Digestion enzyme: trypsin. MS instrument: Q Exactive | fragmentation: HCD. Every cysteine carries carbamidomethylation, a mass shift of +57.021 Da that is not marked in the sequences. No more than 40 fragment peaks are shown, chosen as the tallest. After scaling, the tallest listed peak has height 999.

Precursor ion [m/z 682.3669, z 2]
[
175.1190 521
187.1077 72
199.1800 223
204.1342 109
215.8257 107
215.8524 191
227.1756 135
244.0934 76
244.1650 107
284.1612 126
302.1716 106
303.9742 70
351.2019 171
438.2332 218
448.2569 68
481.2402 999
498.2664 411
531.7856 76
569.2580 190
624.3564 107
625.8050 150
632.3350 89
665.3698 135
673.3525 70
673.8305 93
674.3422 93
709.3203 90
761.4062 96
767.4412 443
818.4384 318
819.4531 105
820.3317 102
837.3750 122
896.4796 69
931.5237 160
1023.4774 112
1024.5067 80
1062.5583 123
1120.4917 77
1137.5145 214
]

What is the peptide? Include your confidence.
TTVMIGHHQLAR (99%)

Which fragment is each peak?
mz,ion
175.1190,y1
284.1612,b3-H2O
302.1716,b3
531.7856,y9 2+
624.3564,y5
818.4384,y7
931.5237,y8
1062.5583,y9

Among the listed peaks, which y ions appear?
y1, y5, y7, y8 and y9.